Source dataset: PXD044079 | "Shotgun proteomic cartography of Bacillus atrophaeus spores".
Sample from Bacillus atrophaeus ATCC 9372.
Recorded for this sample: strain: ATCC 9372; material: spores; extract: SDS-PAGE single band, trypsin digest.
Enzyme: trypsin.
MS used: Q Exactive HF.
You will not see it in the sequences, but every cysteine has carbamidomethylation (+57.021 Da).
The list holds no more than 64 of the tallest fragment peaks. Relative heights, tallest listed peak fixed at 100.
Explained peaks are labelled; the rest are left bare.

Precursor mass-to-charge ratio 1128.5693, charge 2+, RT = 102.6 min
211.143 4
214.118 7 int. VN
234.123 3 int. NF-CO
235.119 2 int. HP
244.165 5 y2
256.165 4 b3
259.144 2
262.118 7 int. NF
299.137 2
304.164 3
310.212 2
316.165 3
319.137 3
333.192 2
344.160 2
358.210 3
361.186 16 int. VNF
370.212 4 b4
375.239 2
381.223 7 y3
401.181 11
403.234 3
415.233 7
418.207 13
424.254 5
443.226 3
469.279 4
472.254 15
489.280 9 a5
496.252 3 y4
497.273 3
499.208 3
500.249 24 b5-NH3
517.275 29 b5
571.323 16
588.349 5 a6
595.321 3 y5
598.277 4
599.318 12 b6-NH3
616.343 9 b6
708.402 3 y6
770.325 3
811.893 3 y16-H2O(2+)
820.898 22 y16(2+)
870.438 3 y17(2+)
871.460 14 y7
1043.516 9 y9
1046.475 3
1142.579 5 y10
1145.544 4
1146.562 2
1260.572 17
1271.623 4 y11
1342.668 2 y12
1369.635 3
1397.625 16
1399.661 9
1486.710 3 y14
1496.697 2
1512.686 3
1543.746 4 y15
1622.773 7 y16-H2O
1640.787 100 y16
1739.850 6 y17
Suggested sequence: GVVNFVPGSGAEVGDYLVDHPK (prob. 99%)
PTMs: none | Calculated mass: 2255.1222 Da | Error: +0.8 ppm | Intensity explained: 65% | Bonds covered: 16 of 21 | Neutral mass: 2255.124 Da | Order taken from the database: G1-V3, S9-G10, G14-D15, P21-K22